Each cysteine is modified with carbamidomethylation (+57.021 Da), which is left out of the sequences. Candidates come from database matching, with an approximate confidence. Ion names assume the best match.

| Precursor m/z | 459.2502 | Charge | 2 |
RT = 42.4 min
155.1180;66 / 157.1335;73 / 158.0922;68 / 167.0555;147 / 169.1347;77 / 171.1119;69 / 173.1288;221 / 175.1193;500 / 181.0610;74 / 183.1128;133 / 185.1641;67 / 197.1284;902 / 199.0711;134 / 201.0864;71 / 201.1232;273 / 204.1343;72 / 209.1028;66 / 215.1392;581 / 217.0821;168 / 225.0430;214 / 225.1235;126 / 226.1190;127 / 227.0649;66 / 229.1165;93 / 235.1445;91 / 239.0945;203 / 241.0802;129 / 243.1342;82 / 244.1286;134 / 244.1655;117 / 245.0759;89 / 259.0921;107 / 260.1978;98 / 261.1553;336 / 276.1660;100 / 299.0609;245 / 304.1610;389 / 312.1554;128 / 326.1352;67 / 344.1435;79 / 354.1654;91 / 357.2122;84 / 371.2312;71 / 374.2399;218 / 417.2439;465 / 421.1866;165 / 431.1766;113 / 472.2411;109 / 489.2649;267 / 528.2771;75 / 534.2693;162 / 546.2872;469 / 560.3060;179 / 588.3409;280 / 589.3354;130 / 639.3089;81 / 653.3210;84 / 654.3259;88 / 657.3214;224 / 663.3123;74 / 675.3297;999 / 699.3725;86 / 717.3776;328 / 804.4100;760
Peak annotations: y2 = 261.1553 | y3 = 374.2399 | y4 = 489.2649 | y5 = 588.3409 | y6 = 717.3776 | y7 = 804.4100 | b2 = 201.1232 | y2-NH3 = 244.1286 | y3-NH3 = 357.2122 | y4-NH3 = 472.2411 | y6-H2O = 699.3725 | b2-H2O = 183.1128 | b3-H2O = 312.1554 | a2 = 173.1288 | internal EVD-H2O = 326.1352 | internal EVD = 344.1435 | internal SEVD = 431.1766
Top hit: LSEVDLNK
Estimated confidence: firm, 99%
Mods: none
Theoretical neutral mass: 916.4866 Da
Error: -0.8 ppm
Backbone bonds with an ion: 6 of 7
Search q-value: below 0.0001
Source protein: Reverse gyrase 2 (rgy2, O67226)
Order taken from the database: N7-K8

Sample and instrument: Species sampled: Aquifex aeolicus. Conditions of this sample: strain: VF5; material: cells; medium: SME mineral medium with thiosulfate under H2/CO2; time: late exponential phase; extract: total protein extract (5% SDS), S-Trap digestion. The peptides result from digestion with trypsin. Instrument: Q Exactive, HCD.